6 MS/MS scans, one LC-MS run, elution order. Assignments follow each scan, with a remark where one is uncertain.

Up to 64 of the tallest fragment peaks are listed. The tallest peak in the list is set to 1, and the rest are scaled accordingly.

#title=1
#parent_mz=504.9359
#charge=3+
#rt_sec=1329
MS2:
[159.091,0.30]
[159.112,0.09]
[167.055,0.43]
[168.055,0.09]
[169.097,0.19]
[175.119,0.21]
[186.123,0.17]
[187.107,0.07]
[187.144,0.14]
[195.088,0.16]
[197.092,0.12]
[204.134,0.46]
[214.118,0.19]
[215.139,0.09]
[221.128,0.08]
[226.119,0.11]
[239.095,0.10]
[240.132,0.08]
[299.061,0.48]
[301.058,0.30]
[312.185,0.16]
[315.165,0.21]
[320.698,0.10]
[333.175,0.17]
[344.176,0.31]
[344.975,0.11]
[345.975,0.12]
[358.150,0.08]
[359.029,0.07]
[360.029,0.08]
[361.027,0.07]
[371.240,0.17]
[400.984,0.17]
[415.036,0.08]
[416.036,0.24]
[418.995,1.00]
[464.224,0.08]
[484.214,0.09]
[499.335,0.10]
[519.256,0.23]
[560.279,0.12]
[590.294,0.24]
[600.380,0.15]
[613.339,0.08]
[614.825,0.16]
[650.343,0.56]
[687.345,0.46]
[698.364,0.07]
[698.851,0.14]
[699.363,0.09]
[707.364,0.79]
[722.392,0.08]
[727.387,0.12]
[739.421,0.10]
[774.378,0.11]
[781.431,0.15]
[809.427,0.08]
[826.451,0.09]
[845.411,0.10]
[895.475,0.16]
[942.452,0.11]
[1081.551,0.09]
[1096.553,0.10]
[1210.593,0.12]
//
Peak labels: 204.134 = y2 +GK; 333.175 = y3 +E; 519.256 = y4 +W; 590.294 = y5 +A; 687.345 = y6 +P; 344.176 = y6^2; 774.378 = y7 +S; 845.411 = y8 +A; 614.825 = y12^2; 650.343 = y13^2 +A; 707.364 = y14^2 +N; 214.118 = b2 +VN; 739.421 = b8; 826.451 = b9 +S; 187.107 = y2-NH3; 315.165 = y3-H2O; 698.364 = y14-H2O^2; 698.851 = y14-NH3^2; 197.092 = b2-NH3; 722.392 = b8-NH3; 809.427 = b9-NH3; 186.123 = a2; 169.097 = internal PA; 159.091 = immonium W
Potential peptides:
- VNAGR(+14.02)GVASPAWEGK (high)
Explained intensity: 46%
Backbone bonds with an ion: 10 of 14

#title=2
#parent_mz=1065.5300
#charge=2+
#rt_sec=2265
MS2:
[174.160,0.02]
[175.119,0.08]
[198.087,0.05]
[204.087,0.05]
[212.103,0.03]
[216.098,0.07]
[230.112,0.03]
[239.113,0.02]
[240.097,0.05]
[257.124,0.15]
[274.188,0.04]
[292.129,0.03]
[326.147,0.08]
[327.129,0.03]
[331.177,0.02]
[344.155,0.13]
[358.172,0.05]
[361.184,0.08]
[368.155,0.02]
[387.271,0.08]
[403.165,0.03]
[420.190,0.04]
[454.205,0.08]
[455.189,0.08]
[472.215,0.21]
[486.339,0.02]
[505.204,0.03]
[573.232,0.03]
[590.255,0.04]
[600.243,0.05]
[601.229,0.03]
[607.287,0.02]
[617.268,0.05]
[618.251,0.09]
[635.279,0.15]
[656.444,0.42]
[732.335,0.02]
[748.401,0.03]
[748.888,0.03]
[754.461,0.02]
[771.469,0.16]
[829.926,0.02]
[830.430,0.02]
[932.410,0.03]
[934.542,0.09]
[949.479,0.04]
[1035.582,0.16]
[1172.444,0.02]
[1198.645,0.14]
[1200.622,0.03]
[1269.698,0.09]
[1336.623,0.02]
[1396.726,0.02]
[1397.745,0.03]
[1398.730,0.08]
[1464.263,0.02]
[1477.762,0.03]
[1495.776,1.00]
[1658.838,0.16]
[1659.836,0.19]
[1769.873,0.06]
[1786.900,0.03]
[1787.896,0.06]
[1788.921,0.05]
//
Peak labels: 175.119 = y1 +R; 274.188 = y2 +V; 387.271 = y3 +I; 486.339 = y4 +V; 656.444 = y6 +GI; 771.469 = y7 +N(+0.98); 934.542 = y8 +Y; 1035.582 = y9 +T; 1198.645 = y10 +Y; 1398.730 = y12 +EA; 1495.776 = y13 +P; 748.401 = y13^2; 1658.838 = y14 +Y; 829.926 = y14^2; 1786.900 = y15 +Q; 216.098 = b2 +NT; 344.155 = b3 +Q; 472.215 = b4 +Q; 635.279 = b5 +Y; 732.335 = b6 +P; 932.410 = b8 +EA; 1477.762 = y13-H2O; 1769.873 = y15-NH3; 949.479 = y16-NH3^2; 198.087 = b2-H2O; 326.147 = b3-H2O; 327.129 = b3-NH3; 454.205 = b4-H2O; 455.189 = b4-NH3; 617.268 = b5-H2O; 618.251 = b5-NH3; 607.287 = a5; 212.103 = internal TQ-H2O; 230.112 = internal TQ; 257.124 = internal QQ; 292.129 = internal QY; 358.172 = internal TQQ; 420.190 = internal QQY; 830.430 = y14^2 isotope; 1659.836 = y14 isotope; 1787.896 = y15 isotope
Potential peptides:
- NTQQYPEAYTYN(+0.98)GIVIVR (very high)
Explained intensity: 84%
Backbone bonds with an ion: 14 of 17

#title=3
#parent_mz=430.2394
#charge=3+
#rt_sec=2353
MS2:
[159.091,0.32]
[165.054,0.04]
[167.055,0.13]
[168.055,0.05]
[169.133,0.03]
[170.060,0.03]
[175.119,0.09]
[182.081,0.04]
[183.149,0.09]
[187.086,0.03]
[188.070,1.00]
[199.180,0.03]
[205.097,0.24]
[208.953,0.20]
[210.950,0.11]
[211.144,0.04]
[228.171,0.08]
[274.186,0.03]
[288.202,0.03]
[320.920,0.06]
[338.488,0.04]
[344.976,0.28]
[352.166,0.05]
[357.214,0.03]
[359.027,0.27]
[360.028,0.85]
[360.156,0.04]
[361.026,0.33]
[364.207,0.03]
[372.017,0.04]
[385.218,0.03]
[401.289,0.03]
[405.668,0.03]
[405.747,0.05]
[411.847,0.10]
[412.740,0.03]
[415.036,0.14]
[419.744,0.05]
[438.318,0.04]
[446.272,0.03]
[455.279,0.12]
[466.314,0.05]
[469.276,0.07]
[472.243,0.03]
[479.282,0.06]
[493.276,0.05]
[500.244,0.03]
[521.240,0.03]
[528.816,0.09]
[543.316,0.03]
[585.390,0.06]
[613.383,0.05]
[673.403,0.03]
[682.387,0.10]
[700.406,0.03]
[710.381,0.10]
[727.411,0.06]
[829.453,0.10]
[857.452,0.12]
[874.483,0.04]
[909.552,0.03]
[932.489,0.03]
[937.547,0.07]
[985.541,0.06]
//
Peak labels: 205.097 = y1 +W; 352.166 = y2 +F; 228.171 = b2 +VK; 357.214 = b3 +E; 472.243 = b4 +D; 727.411 = b6 +VR; 364.207 = b6^2; 412.740 = b7^2 +P; 937.547 = b8 +I; 469.276 = b8^2; 187.086 = y1-H2O; 211.144 = b2-NH3; 710.381 = b6-NH3; 909.552 = a8; 159.091 = immonium W
Potential peptides:
- VKEDVRPIFW (very high)
Explained intensity: 18%
Backbone bonds with an ion: 7 of 9

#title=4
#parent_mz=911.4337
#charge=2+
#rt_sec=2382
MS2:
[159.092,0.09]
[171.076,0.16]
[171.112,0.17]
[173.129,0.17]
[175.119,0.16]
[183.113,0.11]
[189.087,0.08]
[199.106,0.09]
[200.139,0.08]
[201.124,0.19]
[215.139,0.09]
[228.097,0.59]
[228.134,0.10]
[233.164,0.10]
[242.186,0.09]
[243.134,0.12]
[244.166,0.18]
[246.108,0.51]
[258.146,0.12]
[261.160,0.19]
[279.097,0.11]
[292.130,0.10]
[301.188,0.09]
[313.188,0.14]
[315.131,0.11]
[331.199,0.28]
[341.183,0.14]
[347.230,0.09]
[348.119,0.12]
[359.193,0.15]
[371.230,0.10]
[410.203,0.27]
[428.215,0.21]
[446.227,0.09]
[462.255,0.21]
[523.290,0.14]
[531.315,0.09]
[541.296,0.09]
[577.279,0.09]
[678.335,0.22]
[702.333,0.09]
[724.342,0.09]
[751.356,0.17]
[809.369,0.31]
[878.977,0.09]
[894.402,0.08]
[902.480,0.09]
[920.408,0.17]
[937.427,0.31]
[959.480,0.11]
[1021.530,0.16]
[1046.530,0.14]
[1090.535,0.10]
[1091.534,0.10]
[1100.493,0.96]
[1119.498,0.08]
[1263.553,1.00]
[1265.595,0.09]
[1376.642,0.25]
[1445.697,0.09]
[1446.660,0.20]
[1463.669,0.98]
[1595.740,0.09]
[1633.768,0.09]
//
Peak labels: 347.230 = y3 +SLK; 462.255 = y4 +D; 577.279 = y5 +D; 678.335 = y6 +T; 809.369 = y7 +M; 937.427 = y8 +Q; 1100.493 = y9 +Y; 1263.553 = y10 +Y; 1376.642 = y11 +L; 1463.669 = y12 +S; 1633.768 = y14 +GI; 189.087 = b2 +ST; 246.108 = b3 +G; 359.193 = b4 +I; 446.227 = b5 +S; 242.186 = y2-H2O; 920.408 = y8-NH3; 171.076 = b2-H2O; 228.097 = b3-H2O; 341.183 = b4-H2O; 428.215 = b5-H2O; 541.296 = b6-H2O; 331.199 = a4; 171.112 = internal GI; 173.129 = internal IS-CO; 183.113 = internal IS-H2O; 201.124 = internal IS; 258.146 = internal GIS; 292.130 = internal YQ; 348.119 = internal MTD; 371.230 = internal GISL
Potential peptides:
- STGISLYYQMTDDSLK (moderate)

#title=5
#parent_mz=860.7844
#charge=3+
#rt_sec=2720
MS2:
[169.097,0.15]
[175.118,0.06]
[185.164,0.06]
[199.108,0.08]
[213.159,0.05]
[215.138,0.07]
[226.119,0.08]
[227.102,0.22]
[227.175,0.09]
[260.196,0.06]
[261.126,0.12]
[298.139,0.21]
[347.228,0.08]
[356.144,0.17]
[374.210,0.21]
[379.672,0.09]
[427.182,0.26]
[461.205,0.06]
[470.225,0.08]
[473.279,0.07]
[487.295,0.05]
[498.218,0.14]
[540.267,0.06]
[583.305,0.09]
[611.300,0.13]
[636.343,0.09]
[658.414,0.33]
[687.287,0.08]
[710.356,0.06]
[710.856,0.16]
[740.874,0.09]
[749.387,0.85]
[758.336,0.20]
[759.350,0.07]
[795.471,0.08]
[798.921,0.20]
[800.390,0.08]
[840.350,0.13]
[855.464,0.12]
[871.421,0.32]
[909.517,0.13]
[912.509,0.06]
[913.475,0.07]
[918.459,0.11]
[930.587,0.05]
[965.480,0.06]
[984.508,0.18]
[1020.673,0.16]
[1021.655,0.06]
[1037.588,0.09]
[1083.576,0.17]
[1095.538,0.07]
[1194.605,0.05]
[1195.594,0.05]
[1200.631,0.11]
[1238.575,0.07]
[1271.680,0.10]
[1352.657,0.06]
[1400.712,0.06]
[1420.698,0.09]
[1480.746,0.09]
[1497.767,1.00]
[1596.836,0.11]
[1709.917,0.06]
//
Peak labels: 260.196 = y2 +IK; 347.228 = y3 +S; 658.414 = y6 +PTL; 795.471 = y7 +H; 909.517 = y8 +N; 1200.631 = y10 +YQ; 1271.680 = y11 +A; 636.343 = y11^2; 1400.712 = y12 +E; 1497.767 = y13 +P; 749.387 = y13^2; 1596.836 = y14 +V; 798.921 = y14^2; 1709.917 = y15 +L; 855.464 = y15^2; 169.097 = b2 +AP; 298.139 = b3 +E; 427.182 = b4 +E; 498.218 = b5 +A; 611.300 = b6 +L; 758.336 = b7 +M(+15.99); 871.421 = b8 +I; 984.508 = b9 +L; 1083.576 = b10 +V; 1480.746 = y13-NH3; 740.874 = y13-NH3^2; 470.225 = a5; 583.305 = a6; 185.164 = internal LV-CO; 199.108 = internal PT; 213.159 = internal LV; 215.138 = internal TL; 227.102 = internal PE; 227.175 = internal IL; 261.126 = internal LM(+15.99); 356.144 = internal PEE; 374.210 = internal LM(+15.99)I; 461.205 = internal EALM(+15.99); 473.279 = internal M(+15.99)ILV; 487.295 = internal LM(+15.99)IL; 540.267 = internal PEEAL
Potential peptides:
- APEEALM(+15.99)ILVPEAYQNHPTLSIK (moderate)

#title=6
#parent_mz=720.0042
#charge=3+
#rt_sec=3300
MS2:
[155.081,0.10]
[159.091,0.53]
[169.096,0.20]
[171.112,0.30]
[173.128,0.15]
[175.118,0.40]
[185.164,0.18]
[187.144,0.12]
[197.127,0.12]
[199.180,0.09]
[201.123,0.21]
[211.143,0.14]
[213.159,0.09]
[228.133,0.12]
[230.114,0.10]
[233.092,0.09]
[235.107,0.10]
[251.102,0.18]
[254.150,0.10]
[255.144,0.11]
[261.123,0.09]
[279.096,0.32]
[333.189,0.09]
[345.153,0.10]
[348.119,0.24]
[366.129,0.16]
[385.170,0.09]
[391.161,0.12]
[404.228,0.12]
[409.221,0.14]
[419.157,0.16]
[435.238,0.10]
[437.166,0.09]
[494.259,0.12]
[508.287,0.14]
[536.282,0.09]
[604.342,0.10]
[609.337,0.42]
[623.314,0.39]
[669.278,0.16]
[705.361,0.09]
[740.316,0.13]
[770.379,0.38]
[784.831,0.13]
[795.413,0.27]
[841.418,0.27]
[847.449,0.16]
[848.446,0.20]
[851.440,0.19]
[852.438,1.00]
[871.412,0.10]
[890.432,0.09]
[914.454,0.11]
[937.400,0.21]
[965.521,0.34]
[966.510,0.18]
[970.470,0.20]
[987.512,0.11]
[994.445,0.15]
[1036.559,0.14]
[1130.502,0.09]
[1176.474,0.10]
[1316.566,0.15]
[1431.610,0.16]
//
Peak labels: 175.118 = y1 +R; 435.238 = y3 +YP; 536.282 = y4 +T; 623.314 = y5 +S; 770.379 = y6 +F; 970.470 = y8 +EA; 1130.502 = y9 +C(+57.02); 1431.610 = y11 +DW; 784.831 = y12^2 +H; 937.400 = y15^2 +GTF; 171.112 = b2 +GL; 841.418 = b8; 1316.566 = b11 +WC(+57.02)E; 255.144 = y2-NH3; 159.091 = immonium W
Potential peptides:
- GLIGTFHDWC(+57.02)EAFSTYPR selected as M+1 (very high)
Explained intensity: 30%
Backbone bonds with an ion: 13 of 17

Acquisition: The biological source of the sample is Nicotiana benthamiana. Recorded for this sample: material: leaf; treatment: biotin labelling; time: 2 h; extract: streptavidin enrichment of biotinylated proteins. The digesting enzyme was trypsin. The instrument was Q Exactive, and the fragmentation method was HCD.